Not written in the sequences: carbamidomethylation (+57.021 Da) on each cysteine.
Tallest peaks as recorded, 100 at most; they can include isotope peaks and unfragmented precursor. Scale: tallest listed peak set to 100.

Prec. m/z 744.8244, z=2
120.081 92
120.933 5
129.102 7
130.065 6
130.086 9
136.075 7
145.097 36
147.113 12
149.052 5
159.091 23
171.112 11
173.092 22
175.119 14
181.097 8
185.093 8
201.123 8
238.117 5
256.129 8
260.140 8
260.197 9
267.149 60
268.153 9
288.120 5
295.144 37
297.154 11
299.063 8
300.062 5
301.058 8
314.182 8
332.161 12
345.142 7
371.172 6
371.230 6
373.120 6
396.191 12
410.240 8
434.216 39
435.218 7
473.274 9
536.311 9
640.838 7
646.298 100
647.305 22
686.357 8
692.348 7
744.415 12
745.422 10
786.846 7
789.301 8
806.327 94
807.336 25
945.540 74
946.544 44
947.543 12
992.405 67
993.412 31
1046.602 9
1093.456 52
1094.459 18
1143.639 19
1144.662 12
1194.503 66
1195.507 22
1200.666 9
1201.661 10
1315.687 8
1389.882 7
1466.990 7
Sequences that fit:
* FFTTWCPDCVR, probability 0.99
Molecular formula: C67H93N17O18S2 | Calculated mass: 1487.6326 Da | Precursor mass error: +1.1 ppm | Share of listed intensity explained: 60% | Backbone bonds with an ion: 7 of 10 | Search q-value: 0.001
Assigned peaks:
imm F: 120.081
imm W: 159.091
y1: 175.119
a2: 267.149
a2 M+1: 268.153
b2: 295.144
internal CPD: 373.120
b3: 396.191
y3: 434.216
y3 M+1: 435.218
y5: 646.298
y5 M+1: 647.305
y6-NH3: 789.301
y6: 806.327
y6 M+1: 807.336
y7: 992.405
y7 M+1: 993.412
y8: 1093.456
y8 M+1: 1094.459
y9: 1194.503
y9 M+1: 1195.507

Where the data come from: Protein digestion was performed with trypsin. Fragmentation: HCD; instrument: Q Exactive HF.